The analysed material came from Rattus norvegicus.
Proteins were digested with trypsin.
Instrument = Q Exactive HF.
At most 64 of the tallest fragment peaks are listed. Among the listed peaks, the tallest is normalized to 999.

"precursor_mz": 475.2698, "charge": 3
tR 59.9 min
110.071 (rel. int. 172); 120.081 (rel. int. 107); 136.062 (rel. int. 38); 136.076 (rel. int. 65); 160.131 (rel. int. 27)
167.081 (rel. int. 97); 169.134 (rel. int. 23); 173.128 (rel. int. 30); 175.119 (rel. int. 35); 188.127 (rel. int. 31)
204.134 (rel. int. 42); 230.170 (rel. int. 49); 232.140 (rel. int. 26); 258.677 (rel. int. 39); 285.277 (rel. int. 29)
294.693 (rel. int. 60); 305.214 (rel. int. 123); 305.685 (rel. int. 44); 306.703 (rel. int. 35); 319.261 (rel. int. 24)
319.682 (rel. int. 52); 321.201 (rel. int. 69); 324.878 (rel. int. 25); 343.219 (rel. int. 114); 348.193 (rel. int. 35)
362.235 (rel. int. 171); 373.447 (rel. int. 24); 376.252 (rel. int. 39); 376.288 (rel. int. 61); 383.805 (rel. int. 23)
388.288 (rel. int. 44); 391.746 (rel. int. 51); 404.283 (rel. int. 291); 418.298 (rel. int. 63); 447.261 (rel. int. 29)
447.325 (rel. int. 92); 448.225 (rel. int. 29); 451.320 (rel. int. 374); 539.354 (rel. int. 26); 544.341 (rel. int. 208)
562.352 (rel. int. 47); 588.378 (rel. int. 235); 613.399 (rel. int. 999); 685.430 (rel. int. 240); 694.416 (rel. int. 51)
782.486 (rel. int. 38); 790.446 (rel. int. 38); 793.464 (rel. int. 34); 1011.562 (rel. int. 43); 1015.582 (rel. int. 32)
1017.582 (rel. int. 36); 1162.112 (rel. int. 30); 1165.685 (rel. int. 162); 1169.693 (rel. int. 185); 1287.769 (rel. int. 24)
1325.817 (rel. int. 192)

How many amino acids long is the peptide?
The peptide is 7 residues long.

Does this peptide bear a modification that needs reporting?
Yep: a TMTpro tag on the N-terminus, phosphorylation on S3 and a TMTpro tag on K7.

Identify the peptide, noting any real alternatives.
[+304.2071]-GLS[+79.9663]PPHK[+304.2071], 99%

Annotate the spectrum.
110.071 [immonium H], 294.693 [y2^2], 305.214 [cleaved tag], 343.219 [y3^2], 362.235 [b1], 391.746 [y4^2], 447.325 [a2], 451.320 [y1], 544.341 [b3-H3PO4], 588.378 [y2], 685.430 [y3], 782.486 [y4]

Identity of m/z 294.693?
Ion: y2^2. m/z: 294.693. Corresponds to the last 2 residues (HK), charge 2+.

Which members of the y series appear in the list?
y1, y2, y3 and y4.

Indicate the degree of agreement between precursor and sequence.
Calculated m/z: 475.2700; error: -0.4 ppm.

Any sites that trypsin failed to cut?
None present.